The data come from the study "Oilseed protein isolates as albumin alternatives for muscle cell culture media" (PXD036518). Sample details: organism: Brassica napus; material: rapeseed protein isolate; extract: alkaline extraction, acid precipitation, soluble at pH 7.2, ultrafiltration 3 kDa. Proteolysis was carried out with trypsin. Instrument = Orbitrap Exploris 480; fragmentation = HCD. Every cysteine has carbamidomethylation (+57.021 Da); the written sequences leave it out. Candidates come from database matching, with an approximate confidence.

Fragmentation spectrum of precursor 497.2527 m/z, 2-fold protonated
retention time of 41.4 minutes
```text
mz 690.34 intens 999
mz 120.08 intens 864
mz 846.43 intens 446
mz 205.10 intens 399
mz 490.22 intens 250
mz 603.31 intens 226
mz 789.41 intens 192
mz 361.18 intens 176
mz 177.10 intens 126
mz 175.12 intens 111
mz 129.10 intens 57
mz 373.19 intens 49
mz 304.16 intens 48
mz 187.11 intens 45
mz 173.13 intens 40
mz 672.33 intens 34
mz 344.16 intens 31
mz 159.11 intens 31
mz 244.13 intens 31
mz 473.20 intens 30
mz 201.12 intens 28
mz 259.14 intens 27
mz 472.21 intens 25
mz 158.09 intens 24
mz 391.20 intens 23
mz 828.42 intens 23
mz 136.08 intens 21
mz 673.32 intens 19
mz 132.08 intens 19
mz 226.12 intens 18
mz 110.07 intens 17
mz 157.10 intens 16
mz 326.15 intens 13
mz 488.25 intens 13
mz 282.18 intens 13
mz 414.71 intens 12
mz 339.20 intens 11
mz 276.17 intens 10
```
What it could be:
* FGVSIEGER: near certain
Modifications: none | Monoisotopic mass: 992.4927 Da | Precursor mass error: -1.9 ppm | Intensity explained: 97% | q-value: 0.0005 | Observed mass: 992.491 Da | Order not shown by the fragments: none
Ions assigned:
175.12: y1
361.18: y3
490.22: y4
603.31: y5
789.41: y7
846.43: y8
205.10: b2
304.16: b3
391.20: b4
690.34: b7
158.09: y1-NH3
344.16: y3-NH3
472.21: y4-H2O
473.20: y4-NH3
673.32: y6-NH3
828.42: y8-H2O
414.71: y8-H2O++
373.19: b4-H2O
672.33: b7-H2O
177.10: a2
276.17: a3
488.25: p-H2O++
129.10: GV-CO internal
157.10: GV internal
159.11: VS-CO internal
173.13: SI-CO internal
187.11: VS internal
201.12: SI internal
226.12: GVS-H2O internal
244.13: GVS internal
120.08: imm(F)